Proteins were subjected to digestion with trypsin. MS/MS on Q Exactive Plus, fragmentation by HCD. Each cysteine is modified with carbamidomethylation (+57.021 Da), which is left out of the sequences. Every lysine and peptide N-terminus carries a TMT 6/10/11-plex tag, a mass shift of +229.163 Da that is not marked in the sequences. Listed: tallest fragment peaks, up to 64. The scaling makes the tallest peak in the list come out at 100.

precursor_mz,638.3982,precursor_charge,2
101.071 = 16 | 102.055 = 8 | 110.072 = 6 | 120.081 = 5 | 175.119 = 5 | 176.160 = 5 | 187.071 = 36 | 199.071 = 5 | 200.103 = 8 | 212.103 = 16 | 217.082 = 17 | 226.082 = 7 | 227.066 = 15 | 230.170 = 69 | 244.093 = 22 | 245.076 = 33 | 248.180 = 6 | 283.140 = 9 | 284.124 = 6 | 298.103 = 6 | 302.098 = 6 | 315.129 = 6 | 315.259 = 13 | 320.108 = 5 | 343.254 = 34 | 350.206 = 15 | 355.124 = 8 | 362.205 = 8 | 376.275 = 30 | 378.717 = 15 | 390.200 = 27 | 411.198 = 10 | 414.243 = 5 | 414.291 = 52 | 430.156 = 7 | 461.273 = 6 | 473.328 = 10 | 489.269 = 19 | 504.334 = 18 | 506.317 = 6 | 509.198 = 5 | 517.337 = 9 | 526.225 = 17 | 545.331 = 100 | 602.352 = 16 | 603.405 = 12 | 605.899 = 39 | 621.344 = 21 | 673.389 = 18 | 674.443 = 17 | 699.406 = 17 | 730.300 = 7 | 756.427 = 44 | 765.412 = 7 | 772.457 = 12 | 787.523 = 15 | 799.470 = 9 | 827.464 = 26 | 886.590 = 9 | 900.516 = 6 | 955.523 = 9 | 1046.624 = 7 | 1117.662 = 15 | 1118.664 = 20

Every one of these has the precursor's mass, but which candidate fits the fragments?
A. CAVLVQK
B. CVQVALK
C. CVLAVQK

C - CVLAVQK. Counting the matched b and y ions gives 8 for A, 6 for B and 12 for C.

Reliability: 0.99
Identified fragments:
cleaved tag 230.170
y(1) 376.275
b(1) 390.200
b(2) 489.269
b(4) 673.389
y(2) 504.334
y(4) 674.443
b(3) 602.352
Imm-Q 101.071
y(5) 787.523
b(5) 772.457
y(3) 603.405
y(6) 886.590
a(1) 362.205
a(2) 461.273
b(6) 900.516
Further peaks fit a co-eluting peptide: IAMPGGAQDEG (2+), giving y(3) 320.108, b(2) 414.291, b(3) 545.331, b(5) 699.406, y(8) 730.300, b(6) 756.427, b(7) 827.464, b(8) 955.523